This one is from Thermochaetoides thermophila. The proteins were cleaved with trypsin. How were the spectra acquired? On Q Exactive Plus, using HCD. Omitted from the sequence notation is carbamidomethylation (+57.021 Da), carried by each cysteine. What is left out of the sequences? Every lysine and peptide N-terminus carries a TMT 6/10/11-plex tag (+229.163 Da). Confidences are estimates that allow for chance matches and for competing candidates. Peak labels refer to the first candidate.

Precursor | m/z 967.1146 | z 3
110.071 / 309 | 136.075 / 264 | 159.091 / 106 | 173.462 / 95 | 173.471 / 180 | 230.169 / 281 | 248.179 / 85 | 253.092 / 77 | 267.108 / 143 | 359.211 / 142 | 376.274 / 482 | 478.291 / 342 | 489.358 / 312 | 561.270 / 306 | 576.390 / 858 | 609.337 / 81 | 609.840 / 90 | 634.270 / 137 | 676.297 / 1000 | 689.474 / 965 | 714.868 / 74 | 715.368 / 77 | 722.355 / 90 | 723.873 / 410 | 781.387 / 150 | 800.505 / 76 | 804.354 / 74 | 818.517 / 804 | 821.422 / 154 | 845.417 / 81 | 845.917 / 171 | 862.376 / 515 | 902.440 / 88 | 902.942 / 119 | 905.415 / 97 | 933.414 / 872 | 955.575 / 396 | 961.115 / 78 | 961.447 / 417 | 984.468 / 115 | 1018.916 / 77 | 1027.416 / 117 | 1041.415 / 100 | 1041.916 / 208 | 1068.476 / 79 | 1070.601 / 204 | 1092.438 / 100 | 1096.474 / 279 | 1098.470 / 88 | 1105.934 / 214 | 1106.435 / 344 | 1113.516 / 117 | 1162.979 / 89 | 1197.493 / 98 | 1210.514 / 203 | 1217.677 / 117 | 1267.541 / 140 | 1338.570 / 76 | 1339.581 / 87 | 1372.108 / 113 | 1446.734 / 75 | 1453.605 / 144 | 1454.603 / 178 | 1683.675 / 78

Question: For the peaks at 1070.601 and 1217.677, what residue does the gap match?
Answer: They sit 147.076 apart, and that matches phenylalanine (F) (residue mass 147.068).

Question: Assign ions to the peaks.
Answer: y(1) +K = 376.27 | y(2) +L = 489.36 | y(3) +S = 576.39 | y(4) +L = 689.47 | y(5) +E = 818.52 | y(6) +H = 955.58 | y(6)++ = 478.29 | y(7) +D = 1070.60 | y(8) +F = 1217.68 | y(8)++ = 609.34 | y(11) +GGD = 1446.73 | y(11)++ = 723.87 | y(12)++ +D = 781.39 | y(14)++ +GA = 845.42 | y(15)++ +N = 902.44 | b(1) +E = 359.21 | b(3) +SD = 561.27 | b(4) +D = 676.30 | b(5) +W = 862.38 | b(6) +A = 933.41 | b(7) +Y = 1096.47 | b(8) +N = 1210.51 | b(9) +G = 1267.54 | b(10) +A = 1338.57 | b(11) +D = 1453.61 | b(17)++ = 1041.42 | b(18)++ +E = 1105.93 | y(5)-H2O = 800.51 | y(11)-H2O++ = 714.87 | b(20)-NH3++ = 1197.49 | a(6) = 905.42 | a(7) = 1068.48 | parent-H2O+++ = 961.12 | parent-NH3+++ = 961.45 | int. DH = 253.09 | int. HE = 267.11 | H immonium = 110.07 | Y immonium = 136.08 | W immonium = 159.09 | cleaved tag = 230.17 | y(8)++ M+1 = 609.84 | y(11)-H2O++ M+1 = 715.37 | y(15)++ M+1 = 902.94 | b(17)++ M+1 = 1041.92 | b(18)++ M+1 = 1106.44 | b(10) M+1 = 1339.58 | b(11) M+1 = 1454.60

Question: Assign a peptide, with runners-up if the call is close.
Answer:
- ESDDWAYNGADGGDFDHELSLK (confidence 99%)

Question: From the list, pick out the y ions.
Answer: y1, y2, y3, y4, y5, y6, y7, y8, y11, y12, y14 and y15.

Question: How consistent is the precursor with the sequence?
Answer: Calc. m/z 967.1189, error -4.5 ppm.

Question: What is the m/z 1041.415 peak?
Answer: What appears at m/z 1041.415 is b(17)++, namely the first 17 residues (ESDDWAYNGADGGDFDH), charge 2+.